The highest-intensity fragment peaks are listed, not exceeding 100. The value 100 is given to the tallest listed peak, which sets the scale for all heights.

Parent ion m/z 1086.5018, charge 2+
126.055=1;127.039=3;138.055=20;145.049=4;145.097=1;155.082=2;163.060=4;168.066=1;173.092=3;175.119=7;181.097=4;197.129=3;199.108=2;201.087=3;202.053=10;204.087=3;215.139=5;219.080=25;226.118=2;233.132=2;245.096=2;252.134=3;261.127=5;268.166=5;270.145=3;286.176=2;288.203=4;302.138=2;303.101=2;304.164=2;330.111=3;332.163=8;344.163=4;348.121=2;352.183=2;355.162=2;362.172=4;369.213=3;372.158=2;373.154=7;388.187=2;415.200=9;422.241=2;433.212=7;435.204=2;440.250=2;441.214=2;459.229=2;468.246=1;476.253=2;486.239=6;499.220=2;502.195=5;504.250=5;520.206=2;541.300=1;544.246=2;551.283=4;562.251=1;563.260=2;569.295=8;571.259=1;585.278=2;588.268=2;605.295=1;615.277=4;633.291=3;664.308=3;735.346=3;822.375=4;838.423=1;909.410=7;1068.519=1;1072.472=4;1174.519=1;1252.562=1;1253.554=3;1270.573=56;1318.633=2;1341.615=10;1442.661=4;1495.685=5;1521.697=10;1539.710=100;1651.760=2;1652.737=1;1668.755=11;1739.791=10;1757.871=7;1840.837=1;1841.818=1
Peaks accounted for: 175.12 y1; 304.16 y2; 435.20 y3; 563.26 y4; 664.31 y5; 735.35 y6; 822.38 y7; 909.41 y8; 1072.47 y9; 1270.57 y11; 1341.62 y12; 1442.66 y13; 1539.71 y14; 1668.76 y15; 1739.79 y16; 1840.84 y17; 219.08 b2; 332.16 b3; 433.21 b4; 504.25 b5; 633.29 b6; 1252.56 y11-H2O; 1253.55 y11-NH3; 1521.70 y14-H2O; 155.08 b2-CH4SO; 268.17 b3-CH4SO; 369.21 b4-CH4SO; 415.20 b4-H2O; 440.25 b5-CH4SO; 486.24 b5-H2O; 569.30 b6-CH4SO; 615.28 b6-H2O; 476.25 a5; 605.30 a6; 145.10 internal TA-CO; 173.09 internal TA; 181.10 internal PT-H2O; 197.13 internal LT-H2O; 199.11 internal PT; 201.09 internal AE; 215.14 internal LT; 233.13 internal M[Oxidation]L-CO; 252.13 internal PTA-H2O; 261.13 internal M[Oxidation]L; 270.15 internal PTA; 286.18 internal LTA; 344.16 internal M[Oxidation]LT-H2O; 362.17 internal M[Oxidation]LT; 468.25 internal PTAPT
Leading candidate: AM[Oxidation]LTAEPTAPTYSSATQMER
P(correct): 99%
Mods: oxidation on M2 | Calculated mass: 2170.9875 Da | Precursor error: +0.7 ppm | Organism: Spodoptera frugiperda | Observed mass: 2170.989 Da | Stretches of unproven order: A1-M2, P10-T11

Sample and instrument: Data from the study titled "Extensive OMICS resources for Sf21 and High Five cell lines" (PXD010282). The study's record names Spodoptera frugiperda and Trichoplusia ni. The sample: strain: Sf21; material: cells; extract: tryptic peptides, high pH reversed-phase prefractionated; method: MaxQuant Andromeda peak list, HCD FTMS. For digestion, trypsin was used. Note that fragments of known charge are reported as if singly charged.